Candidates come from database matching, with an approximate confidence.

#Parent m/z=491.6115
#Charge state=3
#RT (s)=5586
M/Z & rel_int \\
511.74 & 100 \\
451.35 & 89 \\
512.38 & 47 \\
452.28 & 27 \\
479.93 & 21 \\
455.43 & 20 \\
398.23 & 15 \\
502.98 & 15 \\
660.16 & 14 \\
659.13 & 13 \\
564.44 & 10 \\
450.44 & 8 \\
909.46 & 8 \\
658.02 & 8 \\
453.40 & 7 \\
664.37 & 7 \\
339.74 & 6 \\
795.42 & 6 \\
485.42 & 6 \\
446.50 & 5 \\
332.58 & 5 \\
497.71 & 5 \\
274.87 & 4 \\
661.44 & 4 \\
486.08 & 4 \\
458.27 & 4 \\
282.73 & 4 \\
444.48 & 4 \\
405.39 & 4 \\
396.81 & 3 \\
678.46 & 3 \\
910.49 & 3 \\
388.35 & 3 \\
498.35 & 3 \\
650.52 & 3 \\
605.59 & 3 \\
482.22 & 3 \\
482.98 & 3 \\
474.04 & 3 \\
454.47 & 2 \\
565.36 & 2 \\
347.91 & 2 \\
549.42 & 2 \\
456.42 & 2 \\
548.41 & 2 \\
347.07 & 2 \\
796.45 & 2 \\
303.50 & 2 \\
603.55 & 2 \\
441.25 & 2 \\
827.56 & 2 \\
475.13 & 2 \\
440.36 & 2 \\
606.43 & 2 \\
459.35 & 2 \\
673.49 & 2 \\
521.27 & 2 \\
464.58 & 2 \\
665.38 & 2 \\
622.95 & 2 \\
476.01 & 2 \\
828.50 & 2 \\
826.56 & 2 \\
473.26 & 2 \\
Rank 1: (tmtpro)-M(ox)PDMNIK(tmtpro) (almost certain, 99%)
Modifications: a TMTpro tag on the N-terminus, oxidation on M1 and a TMTpro tag on K7
Molecular formula: C51[13C]14H111N11[15N]4O18S2
Precursor error: +7.0 ppm
Intensity explained: 55%
Taxon: Homo sapiens
Precursor neutral mass: 1471.813 Da
What each peak is:
282.73 → y2^2
339.74 → y3^2
398.23 → b4^2
405.39 → y4^2
451.35 → y1
455.43 → b5^2
502.98 → b6-H2O^2 or y6-NH3^2
511.74 → b6^2 or y6^2
549.42 → b2
564.44 → y2
565.36 → y2+i
661.44 → y3-NH3
664.37 → b3
665.38 → b3+i
678.46 → y3
795.42 → b4
796.45 → b4+i
909.46 → b5
910.49 → b5+i

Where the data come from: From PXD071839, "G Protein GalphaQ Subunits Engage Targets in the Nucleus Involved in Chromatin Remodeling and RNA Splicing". The origin of the sample is Homo sapiens. Conditions of this sample: strain: HEK293A; material: cells; extract: streptavidin pulldown of biotinylated proteins; multiplexed conditions: Galphaq(Q209L)-TurboID, Galphaq(wild type)-TurboID, TurboID-CaaX control. The proteins underwent trypsin digestion. Spectra were recorded on Orbitrap Fusion using CID fragmentation. Fragments were measured at unit resolution, so match them within 0.5 m/z.